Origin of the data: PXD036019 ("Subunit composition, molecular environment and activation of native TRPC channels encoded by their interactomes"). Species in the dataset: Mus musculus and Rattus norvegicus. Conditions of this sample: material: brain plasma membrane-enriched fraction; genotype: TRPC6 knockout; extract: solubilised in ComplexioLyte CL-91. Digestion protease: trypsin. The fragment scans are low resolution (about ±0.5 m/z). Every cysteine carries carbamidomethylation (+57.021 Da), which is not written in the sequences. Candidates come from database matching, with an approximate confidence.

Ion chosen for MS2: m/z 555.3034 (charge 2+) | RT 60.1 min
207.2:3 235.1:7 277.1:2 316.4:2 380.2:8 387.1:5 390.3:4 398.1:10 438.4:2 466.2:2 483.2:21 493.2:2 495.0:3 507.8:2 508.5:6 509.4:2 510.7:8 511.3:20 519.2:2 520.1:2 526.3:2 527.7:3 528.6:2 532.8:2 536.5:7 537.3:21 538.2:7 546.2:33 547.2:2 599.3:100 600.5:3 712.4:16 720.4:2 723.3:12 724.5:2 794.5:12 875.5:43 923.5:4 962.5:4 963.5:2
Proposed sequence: HPETADAKLK - tentative, 40%
Measured neutral mass: 1108.592 Da
Marked peaks:
207.2 3 a2
235.1 7 b2
277.1 2 ?
316.4 2 ?
380.2 8 ?
387.1 5 ?
390.3 4 ?
398.1 10 ?
438.4 2 y8^2
466.2 2 ?
483.2 21 ?
493.2 2 ?
495.0 3 ?
507.8 2 ?
508.5 6 ?
509.4 2 ?
510.7 8 ?
511.3 20 ?
519.2 2 ?
520.1 2 ?
526.3 2 ?
527.7 3 ?
528.6 2 ?
532.8 2 ?
536.5 7 ?
537.3 21 ?
538.2 7 ?
546.2 33 prec-H2O^2
547.2 2 ?
599.3 100 ?
600.5 3 ?
712.4 16 ?
720.4 2 ?
723.3 12 ?
724.5 2 ?
794.5 12 ?
875.5 43 y8
923.5 4 ?
962.5 4 ?
963.5 2 ?